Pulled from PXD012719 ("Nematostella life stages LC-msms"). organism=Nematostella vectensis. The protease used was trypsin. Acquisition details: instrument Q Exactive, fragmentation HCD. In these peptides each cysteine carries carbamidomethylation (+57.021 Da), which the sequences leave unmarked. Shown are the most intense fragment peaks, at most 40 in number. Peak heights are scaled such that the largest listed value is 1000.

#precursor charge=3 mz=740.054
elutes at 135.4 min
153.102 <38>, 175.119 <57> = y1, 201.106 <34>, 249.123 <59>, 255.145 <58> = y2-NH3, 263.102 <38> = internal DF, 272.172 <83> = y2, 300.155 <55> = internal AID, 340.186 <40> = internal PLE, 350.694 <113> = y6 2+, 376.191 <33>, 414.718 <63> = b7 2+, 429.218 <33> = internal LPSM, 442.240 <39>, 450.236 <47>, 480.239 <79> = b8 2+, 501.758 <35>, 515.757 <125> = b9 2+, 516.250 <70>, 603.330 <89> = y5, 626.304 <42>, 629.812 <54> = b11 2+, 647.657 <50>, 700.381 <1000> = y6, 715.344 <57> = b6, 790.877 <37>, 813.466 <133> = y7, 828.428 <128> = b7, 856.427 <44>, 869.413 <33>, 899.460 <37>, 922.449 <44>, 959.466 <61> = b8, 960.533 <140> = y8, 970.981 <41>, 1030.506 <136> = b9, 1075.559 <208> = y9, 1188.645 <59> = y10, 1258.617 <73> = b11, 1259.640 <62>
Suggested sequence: CSKPLELMAIDFLPSMLPR
Certainty: 99%
Alternative assignments: n/a
Modified residues: only the fixed ones
Formula: C99H164N24O27S3
Theoretical neutral mass: 2217.1360 Da
Backbone bonds with an ion: 11 of 18
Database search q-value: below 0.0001
From protein: Saccharopine dehydrogenase [NAD(+), L-lysine-forming] (NEMVEDRAFT_v1g165768, A7S2W5)
Order not shown by the fragments: C1-E6, S15-L17